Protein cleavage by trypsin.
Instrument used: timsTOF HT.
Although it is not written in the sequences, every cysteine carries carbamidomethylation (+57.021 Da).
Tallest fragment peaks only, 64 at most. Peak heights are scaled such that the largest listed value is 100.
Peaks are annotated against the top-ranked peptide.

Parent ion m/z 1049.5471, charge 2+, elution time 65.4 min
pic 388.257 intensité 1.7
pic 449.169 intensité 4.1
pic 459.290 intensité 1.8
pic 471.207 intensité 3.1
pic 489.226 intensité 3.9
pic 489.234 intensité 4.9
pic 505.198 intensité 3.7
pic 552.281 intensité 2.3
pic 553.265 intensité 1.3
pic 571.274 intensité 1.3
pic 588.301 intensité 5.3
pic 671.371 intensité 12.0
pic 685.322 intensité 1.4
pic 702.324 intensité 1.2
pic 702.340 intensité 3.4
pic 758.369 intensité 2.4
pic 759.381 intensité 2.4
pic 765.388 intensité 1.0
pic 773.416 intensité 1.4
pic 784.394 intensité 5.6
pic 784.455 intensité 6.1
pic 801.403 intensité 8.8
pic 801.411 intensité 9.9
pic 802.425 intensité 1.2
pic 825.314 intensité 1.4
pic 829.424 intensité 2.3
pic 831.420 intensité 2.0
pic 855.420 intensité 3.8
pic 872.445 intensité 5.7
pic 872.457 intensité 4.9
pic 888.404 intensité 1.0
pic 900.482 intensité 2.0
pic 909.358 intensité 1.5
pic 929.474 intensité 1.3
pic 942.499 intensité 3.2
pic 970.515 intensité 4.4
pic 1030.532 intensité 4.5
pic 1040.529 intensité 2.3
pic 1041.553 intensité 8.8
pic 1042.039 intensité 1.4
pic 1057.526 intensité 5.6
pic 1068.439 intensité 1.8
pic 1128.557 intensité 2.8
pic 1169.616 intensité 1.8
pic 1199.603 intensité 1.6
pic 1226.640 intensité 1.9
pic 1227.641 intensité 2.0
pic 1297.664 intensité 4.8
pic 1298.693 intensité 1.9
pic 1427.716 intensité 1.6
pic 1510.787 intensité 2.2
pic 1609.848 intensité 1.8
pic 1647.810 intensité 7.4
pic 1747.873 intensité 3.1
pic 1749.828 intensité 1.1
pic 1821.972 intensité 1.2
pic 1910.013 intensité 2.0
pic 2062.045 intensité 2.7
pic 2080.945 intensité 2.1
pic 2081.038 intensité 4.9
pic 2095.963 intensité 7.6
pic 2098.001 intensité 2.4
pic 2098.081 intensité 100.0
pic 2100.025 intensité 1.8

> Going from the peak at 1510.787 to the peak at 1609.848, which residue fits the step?
The residue mass of valine (V) is 99.068, which matches the gap of 99.061.

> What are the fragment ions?
ion	m/z
y4	388.257
y5	459.290
y7	671.371
y8	784.455
y10	970.515
y11	1041.553
y12	1169.616
y13	1226.640
y14	1297.664
y16	1510.787
y17	1609.848
y20	1910.013
b5	489.234
b6	588.301
b7	702.340
b8	801.411
b9	872.445
b10	929.474
b11	1057.526
b12	1128.557
b13	1199.603
b15	1427.716
b6-NH3	571.274
b7-NH3	685.322
b8-NH3	784.394
b9-NH3	855.420
a8	773.416
prec-H2O(2+)	1040.529
prec	2098.081
y13 13C	1227.641

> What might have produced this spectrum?
STSNVVNVAGQAADLPDAAVAK
ID confidence: 99%

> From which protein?
Uncharacterized protein (A0A6M4B9K2, Pseudomonas phage), residues 171 to 192.